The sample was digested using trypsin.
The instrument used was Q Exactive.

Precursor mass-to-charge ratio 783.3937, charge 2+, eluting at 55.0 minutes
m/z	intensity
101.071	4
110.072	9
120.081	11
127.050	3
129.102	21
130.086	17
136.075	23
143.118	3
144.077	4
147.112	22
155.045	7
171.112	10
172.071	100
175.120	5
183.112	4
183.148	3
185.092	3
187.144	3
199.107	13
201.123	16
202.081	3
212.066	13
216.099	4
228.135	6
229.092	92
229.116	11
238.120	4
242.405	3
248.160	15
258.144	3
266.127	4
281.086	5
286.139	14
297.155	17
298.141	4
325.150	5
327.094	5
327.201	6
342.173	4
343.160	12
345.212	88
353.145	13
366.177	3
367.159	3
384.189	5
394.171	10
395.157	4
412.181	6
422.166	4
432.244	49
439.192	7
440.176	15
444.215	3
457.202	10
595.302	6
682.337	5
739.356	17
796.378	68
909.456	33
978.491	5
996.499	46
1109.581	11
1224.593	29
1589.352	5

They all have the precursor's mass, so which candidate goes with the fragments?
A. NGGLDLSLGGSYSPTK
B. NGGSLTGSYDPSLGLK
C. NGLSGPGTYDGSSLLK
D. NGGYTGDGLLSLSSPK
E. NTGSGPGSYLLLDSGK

Option A. Number of matched b and y ions: 16 for A, 3 for B, 2 for C, 3 for D and 2 for E.

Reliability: 99%
Fragment ions: y1-H2O = 129.10, y1-NH3 = 130.09, immonium Y = 136.08, internal GL-CO = 143.12, a2 = 144.08, y1 = 147.11, b2-NH3 = 155.05, internal GL = 171.11, b2 = 172.07, internal LS-H2O = 183.11, internal SP = 185.09, internal PT = 199.11, internal LS = 201.12, internal GGS = 202.08, b3-NH3 = 212.07, internal GGL = 228.14, b3 = 229.09, internal LD = 229.12, y2 = 248.16, internal SLG = 258.14, internal GLD = 286.14, b4-NH3 = 325.15, y3-H2O = 327.20, b4 = 342.17, internal GGLD = 343.16, y3 = 345.21, internal GSYS = 395.16, y4 = 432.24, b5-H2O = 439.19, b5-NH3 = 440.18, b5 = 457.20, y5 = 595.30, y6 = 682.34, y7 = 739.36, y8 = 796.38, y9 = 909.46, y10-H2O = 978.49, y10 = 996.50, y11 = 1109.58, y12 = 1224.59